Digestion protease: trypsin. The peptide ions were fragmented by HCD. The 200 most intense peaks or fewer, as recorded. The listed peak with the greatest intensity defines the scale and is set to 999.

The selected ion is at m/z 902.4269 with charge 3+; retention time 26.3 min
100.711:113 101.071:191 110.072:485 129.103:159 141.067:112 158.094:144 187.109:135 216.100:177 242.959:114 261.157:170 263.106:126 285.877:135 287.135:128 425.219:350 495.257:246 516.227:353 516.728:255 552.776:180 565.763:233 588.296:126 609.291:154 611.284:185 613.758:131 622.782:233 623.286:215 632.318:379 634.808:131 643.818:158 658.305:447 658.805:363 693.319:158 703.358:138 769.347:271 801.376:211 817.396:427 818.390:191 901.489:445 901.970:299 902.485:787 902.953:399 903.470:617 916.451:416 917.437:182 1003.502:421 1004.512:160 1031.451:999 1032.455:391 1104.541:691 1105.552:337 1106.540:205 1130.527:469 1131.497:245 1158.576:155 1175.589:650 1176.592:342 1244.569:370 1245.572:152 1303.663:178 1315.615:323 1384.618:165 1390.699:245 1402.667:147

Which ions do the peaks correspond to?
[(261.157, "y2"), (495.257, "y4"), (632.318, "y5"), (703.358, "y6"), (817.396, "y7"), (916.451, "y8"), (1003.502, "y9"), (1104.541, "y10"), (552.776, "y10²⁺"), (1175.589, "y11"), (588.296, "y11²⁺"), (1303.663, "y12"), (1390.699, "y13"), (425.219, "b4"), (611.284, "b6"), (769.347, "b8"), (1031.451, "b10"), (516.227, "b10²⁺"), (1130.527, "b11"), (565.763, "b11²⁺"), (1244.569, "b12"), (622.782, "b12²⁺"), (1315.615, "b13"), (658.305, "b13²⁺"), (801.376, "b16²⁺"), (129.103, "y1-H2O"), (1158.576, "y11-NH3"), (643.818, "y12-NH3²⁺"), (1384.618, "b14-H2O"), (693.319, "b14-NH3²⁺"), (187.109, "internal-SV"), (216.100, "internal-SQ"), (263.106, "internal-FD"), (287.135, "internal-ASQ"), (101.071, "imm Q"), (110.072, "imm H"), (516.728, "b10²⁺+i"), (623.286, "b12²⁺+i"), (658.805, "b13²⁺+i"), (1004.512, "y9+i"), (1032.455, "b10+i"), (1105.552, "y10+i"), (1176.592, "y11+i"), (1245.572, "b12+i")]

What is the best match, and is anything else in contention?
STVHGEGTFDVNASQATSVNAHYANK - 0.99

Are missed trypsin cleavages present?
None present.

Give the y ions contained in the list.
y2, y4, y5, y6, y7, y8, y9, y10, y11, y12 and y13.

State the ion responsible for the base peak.
Assignment for m/z 1031.451: b10, i.e. the first 10 residues (STVHGEGTFD), charge 1+.